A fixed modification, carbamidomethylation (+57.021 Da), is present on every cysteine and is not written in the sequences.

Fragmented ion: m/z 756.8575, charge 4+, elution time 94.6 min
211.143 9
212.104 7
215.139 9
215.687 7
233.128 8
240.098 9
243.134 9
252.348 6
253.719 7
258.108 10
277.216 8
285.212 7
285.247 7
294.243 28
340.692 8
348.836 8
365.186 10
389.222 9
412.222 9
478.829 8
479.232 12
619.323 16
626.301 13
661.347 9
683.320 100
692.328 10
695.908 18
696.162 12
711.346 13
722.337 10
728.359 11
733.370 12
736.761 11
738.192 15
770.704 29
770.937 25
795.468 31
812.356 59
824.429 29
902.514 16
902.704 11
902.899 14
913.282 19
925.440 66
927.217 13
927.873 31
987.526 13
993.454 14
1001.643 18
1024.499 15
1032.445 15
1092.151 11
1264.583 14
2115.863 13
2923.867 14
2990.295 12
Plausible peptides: {"LDLNGNTLGEEGCEQLQEVLEGFNM[+15.9949]AK": "90%"}
Modifications: oxidation on M25 | Precursor error: +5.2 ppm | Intensity explained: 37% | Backbone bonds with an ion: 8 of 26 | Protein: Ran GTPase-activating protein 1 (RANGAP1, P46060) | Location: 326-352 | Neutral mass: 3023.401 Da | Order not shown by the fragments: L1-T7, L8-E18, M25-K27
Peaks accounted for:
mz,ion
683.320,y(6)+
925.440,y(8)+
812.356,y(7)+
824.429,b(8)-NH3+
619.323,y(6)-CH4SO+
1024.499,y(9)+
1264.583,y(11)-NH3+
626.301,y(5)+
479.232,y(4)+
728.359,b(7)+
365.186,y(3)+

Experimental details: The analysed material came from Homo sapiens. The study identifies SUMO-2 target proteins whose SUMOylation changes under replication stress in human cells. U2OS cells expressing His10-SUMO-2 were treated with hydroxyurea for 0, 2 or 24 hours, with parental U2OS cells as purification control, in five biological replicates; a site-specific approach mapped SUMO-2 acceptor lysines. Sample conditions: strain: U2OS; treatment: hydroxyurea; time: 24 h; extract: His10-SUMO-2 conjugate purification (denaturing). Enzymatic digestion was performed using trypsin. The experiment used HCD for fragmentation.